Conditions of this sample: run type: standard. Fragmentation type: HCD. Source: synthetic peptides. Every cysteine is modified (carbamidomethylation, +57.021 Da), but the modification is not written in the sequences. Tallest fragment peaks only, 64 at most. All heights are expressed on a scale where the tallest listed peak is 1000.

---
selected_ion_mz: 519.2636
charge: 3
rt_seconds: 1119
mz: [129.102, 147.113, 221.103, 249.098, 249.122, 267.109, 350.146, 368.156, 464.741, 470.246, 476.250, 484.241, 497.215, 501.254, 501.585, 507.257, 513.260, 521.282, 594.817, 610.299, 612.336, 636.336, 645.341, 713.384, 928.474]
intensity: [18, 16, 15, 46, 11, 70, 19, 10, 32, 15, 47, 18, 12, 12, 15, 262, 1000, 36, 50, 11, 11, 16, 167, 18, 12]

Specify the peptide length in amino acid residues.
Number of residues: 13.

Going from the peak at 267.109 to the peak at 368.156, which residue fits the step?
The residue mass of threonine (T) is 101.048, which matches the gap of 101.047.

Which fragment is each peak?
- 147.11: y1
- 484.24: y4
- 612.34: y5
- 713.38: y6
- 928.47: y8
- 464.74: y8^2
- 521.28: y9^2
- 594.82: y10^2
- 645.34: y11^2
- 476.25: y12^3
- 267.11: b2
- 368.16: b3
- 129.10: y1-18
- 636.34: y11-18^2
- 249.10: b2-18
- 350.15: b3-18
- 497.22: b4-18
- 610.30: b5-18
- 513.26: prec-18^3
- 249.12: internal-TF

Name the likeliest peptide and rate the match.
EHTFISQTKSSYK
Estimated probability: 0.99
Other candidates: n/a